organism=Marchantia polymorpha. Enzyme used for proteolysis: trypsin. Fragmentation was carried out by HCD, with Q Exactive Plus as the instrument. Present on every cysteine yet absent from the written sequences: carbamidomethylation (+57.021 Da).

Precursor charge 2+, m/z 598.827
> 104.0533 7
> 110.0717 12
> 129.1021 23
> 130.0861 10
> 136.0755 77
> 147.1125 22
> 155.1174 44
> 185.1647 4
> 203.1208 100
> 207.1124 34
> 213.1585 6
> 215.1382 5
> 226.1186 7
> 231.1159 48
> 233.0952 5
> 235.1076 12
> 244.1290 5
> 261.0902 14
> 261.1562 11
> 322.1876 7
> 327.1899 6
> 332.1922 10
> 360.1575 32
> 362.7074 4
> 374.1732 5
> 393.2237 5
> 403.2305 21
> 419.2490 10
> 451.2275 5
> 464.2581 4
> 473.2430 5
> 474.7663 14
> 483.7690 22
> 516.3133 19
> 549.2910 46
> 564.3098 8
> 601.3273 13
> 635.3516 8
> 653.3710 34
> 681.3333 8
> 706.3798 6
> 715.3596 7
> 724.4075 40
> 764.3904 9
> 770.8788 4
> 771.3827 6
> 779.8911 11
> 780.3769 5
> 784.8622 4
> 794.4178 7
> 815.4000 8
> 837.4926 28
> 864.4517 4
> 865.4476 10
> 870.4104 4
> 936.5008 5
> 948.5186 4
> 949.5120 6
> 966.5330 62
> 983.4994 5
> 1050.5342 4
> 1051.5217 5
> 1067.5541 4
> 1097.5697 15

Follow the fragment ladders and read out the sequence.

The 2+ precursor at m/z 598.827 corresponds to a neutral mass of 1195.639 Da.

y ions in order from the C-terminus, measured from water plus a proton (19.018):
y1 147.1125: +128.0947 = K
y2 261.1562: +114.0437 = N
y3 332.1922: +71.0360 = A
y4 403.2305: +71.0383 = A
y5 516.3133: +113.0828 = L/I
y6 653.3710: +137.0577 = H
y7 724.4075: +71.0365 = A
y8 837.4926: +113.0851 = L/I
y9 966.5330: +129.0404 = E
y10 1097.5697: +131.0367 = M
Final y -> MH+: 99.08 = V

b ions in order from the N-terminus, measured from a proton (1.007):
b2 231.1159: +230.1086 = a gap (could be E + T, or M + V, in either order)
b3 360.1575: +129.0416 = E
b4 473.2430: +113.0855 = L/I
b6 681.3333: +208.0903 = a gap (could be A + H, in either order)
b7 794.4178: +113.0845 = L/I
b8 865.4476: +71.0298 = A
b9 936.5008: +71.0532 = A
b10 1050.5342: +114.0334 = N
From the end of the b ladder to the whole peptide (MH+, less water): 128.10 = K

matched_peptide = VMELAHIAANK; calculated_mass = 1195.638 Da. These steps cannot tell L from I.

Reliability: 99%
Assignments:
147.1125,y1
261.1562,y2
332.1922,y3
403.2305,y4
516.3133,y5
653.3710,y6
327.1899,y6^2+
724.4075,y7
362.7074,y7^2+
837.4926,y8
419.2490,y8^2+
966.5330,y9
483.7690,y9^2+
1097.5697,y10
549.2910,y10^2+
231.1159,b2
360.1575,b3
473.2430,b4
681.3333,b6
794.4178,b7
865.4476,b8
936.5008,b9
1050.5342,b10
129.1021,y1-H2O
130.0861,y1-NH3
244.1290,y2-NH3
948.5186,y9-H2O
949.5120,y9-NH3
474.7663,y9-H2O^2+
203.1208,a2
233.0952,internal ME-CO
261.0902,internal ME
322.1876,internal LAH
374.1732,internal MEL
393.2237,internal AHIA
451.2275,internal ELAH
104.0533,immonium M
110.0717,immonium H